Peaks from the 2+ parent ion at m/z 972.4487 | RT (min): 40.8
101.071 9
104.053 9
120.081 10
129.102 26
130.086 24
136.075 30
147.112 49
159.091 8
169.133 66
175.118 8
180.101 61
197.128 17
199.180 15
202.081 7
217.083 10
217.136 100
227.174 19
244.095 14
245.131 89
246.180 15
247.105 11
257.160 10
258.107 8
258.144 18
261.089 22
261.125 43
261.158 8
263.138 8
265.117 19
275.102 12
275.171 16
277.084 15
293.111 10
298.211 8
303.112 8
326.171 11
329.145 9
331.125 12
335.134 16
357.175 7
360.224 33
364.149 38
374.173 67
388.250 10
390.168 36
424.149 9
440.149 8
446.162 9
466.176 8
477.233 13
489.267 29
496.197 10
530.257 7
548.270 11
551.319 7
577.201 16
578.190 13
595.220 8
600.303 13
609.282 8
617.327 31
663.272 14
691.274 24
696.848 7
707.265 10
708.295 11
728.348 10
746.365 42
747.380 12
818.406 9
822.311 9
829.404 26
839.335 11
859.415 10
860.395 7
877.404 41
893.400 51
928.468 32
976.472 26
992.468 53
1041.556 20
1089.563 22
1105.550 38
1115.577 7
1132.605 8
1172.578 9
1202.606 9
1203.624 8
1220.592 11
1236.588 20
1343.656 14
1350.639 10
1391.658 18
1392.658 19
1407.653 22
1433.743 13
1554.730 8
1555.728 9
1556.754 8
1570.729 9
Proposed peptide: LMEYGNMLVM(+15.99)EQENVK - 99%
Modified residues: oxidation on M10
Bond coverage: 14 of 15
Precursor neutral mass: 1942.883 Da
Peak assignments: a2 at 217.136, b2 at 245.131, b3 at 374.173, y8 at 992.468, y7 at 893.400, y1 at 147.112, y6 at 746.365, y9 at 1105.550, y3 at 360.224, y8-CH4SO at 928.468, y5 at 617.327, Y immonium at 136.075, y4 at 489.267, y1-H2O at 129.102, y7-CH4SO at 829.404, y1-NH3 at 130.086, b6-NH3 at 691.274, int(ME) at 261.089, y12 at 1407.653, y9-CH4SO at 1041.556, y10 at 1236.588, int(EY-CO) at 265.117, int(YGN) at 335.134, y2 at 246.180, int(M(+15.99)E) at 277.084, y12-CH4SO at 1343.656, y5-NH3 at 600.303, int(EY-H2O) at 275.102, b6 at 708.295, b7 at 839.335, int(EY) at 293.111, y11 at 1350.639, y6-H2O at 728.348, M immonium at 104.053, y13 at 1570.729, Q immonium at 101.071, b7-NH3 at 822.311, int(MEY) at 424.149, int(GNM) at 303.112, int(EQ) at 258.107, int(YGNM) at 466.176

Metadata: Source organism: Arabidopsis thaliana. The sample: material: anthers; time: flower stage 12-15; genotype: QQS overexpression (35S:QQS-Flag); extract: anti-FLAG immunoprecipitation. Digested with trypsin. Measured on LTQ (HCD).